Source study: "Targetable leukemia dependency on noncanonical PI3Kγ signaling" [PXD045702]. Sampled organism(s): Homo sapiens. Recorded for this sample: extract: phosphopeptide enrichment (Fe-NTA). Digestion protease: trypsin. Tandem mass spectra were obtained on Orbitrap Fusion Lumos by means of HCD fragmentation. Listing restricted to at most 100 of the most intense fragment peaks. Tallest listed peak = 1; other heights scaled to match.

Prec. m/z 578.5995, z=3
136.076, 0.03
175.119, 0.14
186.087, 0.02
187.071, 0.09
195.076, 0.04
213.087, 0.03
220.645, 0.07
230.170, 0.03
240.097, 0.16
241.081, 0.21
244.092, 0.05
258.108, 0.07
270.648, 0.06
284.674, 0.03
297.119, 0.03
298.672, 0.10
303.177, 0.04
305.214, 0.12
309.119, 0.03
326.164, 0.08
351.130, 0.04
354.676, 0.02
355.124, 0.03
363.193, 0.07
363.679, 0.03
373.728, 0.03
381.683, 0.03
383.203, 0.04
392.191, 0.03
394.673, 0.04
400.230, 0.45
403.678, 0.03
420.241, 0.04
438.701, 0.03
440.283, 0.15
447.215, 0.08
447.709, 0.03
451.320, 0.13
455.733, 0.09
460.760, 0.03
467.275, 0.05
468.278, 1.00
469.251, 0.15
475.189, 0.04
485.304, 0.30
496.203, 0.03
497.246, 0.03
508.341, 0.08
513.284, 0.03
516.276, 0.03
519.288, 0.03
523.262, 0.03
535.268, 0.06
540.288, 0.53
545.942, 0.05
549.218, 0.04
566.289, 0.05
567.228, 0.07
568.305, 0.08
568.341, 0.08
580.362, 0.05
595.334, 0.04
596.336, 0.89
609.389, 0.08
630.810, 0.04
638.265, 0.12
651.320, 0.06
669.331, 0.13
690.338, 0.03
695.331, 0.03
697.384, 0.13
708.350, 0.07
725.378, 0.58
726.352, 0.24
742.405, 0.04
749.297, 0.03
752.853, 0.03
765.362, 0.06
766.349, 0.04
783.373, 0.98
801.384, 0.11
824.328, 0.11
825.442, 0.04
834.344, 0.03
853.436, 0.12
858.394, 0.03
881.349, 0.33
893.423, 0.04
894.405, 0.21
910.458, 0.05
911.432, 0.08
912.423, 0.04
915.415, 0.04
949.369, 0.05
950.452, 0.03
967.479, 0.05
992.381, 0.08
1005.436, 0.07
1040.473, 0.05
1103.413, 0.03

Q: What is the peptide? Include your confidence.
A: [TMTpro]-YQEQGGEAS[Phospho]PQR, 0.99

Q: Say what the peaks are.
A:
468.28 → b1
783.37 → y8-98
596.34 → b2
725.38 → b3
540.29 → y5-98
400.23 → y3
881.35 → y8
726.35 → y7-98
240.10 → QE-18 internal
469.25 → y4-98
440.28 → a1
175.12 → y1
669.33 → y6-98
697.38 → a3
305.21 → tag ion
638.27 → y5
853.44 → b4
824.33 → y7
187.07 → GE internal
568.34 → a2
911.43 → y9-98
992.38 → y9-17
708.35 → b3-17
258.11 → QE internal
567.23 → y4
270.65 → y5-98(2+)
1040.47 → y10-98
910.46 → b5
967.48 → b6
244.09 → GGE internal
545.94 → prec-98(3+)
303.18 → y2
549.22 → y4-18
383.20 → y3-17
893.42 → b5-17
825.44 → a4
749.30 → y6-18
392.19 → y8-98(2+)
136.08 → imm(Y)
363.68 → y7-98(2+)
950.45 → b6-17
496.20 → y9-18(2+)
186.09 → QG internal